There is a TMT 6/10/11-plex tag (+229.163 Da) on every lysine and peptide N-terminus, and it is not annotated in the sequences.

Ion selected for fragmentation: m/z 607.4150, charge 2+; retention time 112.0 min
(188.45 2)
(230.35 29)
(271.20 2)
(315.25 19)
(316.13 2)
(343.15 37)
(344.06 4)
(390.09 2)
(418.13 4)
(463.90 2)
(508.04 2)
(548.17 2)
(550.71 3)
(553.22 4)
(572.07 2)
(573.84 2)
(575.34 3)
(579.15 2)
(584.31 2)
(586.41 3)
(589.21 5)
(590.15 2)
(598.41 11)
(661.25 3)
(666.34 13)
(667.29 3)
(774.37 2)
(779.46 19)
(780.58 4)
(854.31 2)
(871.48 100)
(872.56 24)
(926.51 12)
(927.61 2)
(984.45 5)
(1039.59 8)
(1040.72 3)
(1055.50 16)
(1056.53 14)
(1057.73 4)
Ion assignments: {"y4": 548.17, "y5 +I": 661.25, "y6 +L": 774.37, "y7 +P": 871.48, "b1 +L": 343.15, "b3 +PL": 553.22, "b4 +I": 666.34, "b5 +I": 779.46, "b6 +F": 926.51, "b7 +L": 1039.59, "y2-NH3": 271.20, "y3-NH3": 418.13, "a1": 315.25, "precursor-H2O²⁺": 598.41, "b4 isotope": 667.29, "b5 isotope": 780.58, "y7 isotope": 872.56, "b6 isotope": 927.61, "b7 isotope": 1040.72}
ID: LPLIIFLR
How sure: almost certain
PTMs: only the fixed ones
Elemental formula: C58[13C]4H105N12[15N]O11
Calculated mass: 1212.8161 Da
Mass error: -0.5 ppm
Intensity explained: 72%
Cleavages seen: 7 of 7
Protein: Small ribosomal subunit protein eS4, X isoform (RPS4X, P62701)
Precursor neutral mass: 1212.815 Da
Peptide ends: one end was not made by the enzyme
Residues the ladder does not order: none

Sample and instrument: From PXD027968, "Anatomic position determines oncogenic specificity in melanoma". Organism: Homo sapiens. Sample conditions: strain: WM3918; material: melanoma cells; genotype: CRKL overexpression; extract: anti-V5 immunoprecipitation; multiplexed groups: V5-tagged CRKL bait (6 replicates) and untagged CRKL control (5 replicates). The peptides come from proteins digested with trypsin. Instrument: Orbitrap Fusion Lumos, CID. Fragments were measured at unit resolution, so match them within 0.5 m/z.